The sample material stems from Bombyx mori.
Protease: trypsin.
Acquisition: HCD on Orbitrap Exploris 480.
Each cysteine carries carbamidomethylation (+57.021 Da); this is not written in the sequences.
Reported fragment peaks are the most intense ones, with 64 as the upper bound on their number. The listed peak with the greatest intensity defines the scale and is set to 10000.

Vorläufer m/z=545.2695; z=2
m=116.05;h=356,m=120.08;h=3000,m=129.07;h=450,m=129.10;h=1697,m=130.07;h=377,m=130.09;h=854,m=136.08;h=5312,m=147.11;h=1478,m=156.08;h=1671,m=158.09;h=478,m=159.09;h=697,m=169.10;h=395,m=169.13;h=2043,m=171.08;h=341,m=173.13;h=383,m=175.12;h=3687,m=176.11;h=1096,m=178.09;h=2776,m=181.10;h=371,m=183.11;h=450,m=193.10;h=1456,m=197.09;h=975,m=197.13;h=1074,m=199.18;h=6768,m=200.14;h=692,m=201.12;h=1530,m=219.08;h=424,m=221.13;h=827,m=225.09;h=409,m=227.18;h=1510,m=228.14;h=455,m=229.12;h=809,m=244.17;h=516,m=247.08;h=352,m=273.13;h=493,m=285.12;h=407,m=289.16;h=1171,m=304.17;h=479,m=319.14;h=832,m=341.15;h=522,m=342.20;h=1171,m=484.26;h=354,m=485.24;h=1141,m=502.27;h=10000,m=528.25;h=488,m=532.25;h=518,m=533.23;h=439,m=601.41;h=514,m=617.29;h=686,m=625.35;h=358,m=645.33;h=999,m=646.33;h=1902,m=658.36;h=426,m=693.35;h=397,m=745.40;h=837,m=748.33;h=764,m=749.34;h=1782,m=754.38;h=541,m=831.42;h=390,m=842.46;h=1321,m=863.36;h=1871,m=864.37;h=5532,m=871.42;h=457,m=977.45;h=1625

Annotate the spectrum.
175.12  y1 +R
304.17  y2 +E
502.27  y4 +PT
617.29  y5 +D
748.33  y6 +M
863.36  y7 +D
227.18  b2 +LL
342.20  b3 +D
158.09  y1-NH3
484.26  y4-H2O
485.24  y4-NH3
199.18  a2

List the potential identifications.
LLDMDPTER
Confidence: 99%
Could also be: nothing close

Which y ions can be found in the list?
y1, y2, y4, y5, y6 and y7.

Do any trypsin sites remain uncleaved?
No site was missed.

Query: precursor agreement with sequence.
Calculation gives m/z 545.2659, hence an error of +6.6 ppm.

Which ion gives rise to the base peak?
The peak at m/z 502.27 belongs to y4, i.e. the last 4 residues (PTER), charge 1+.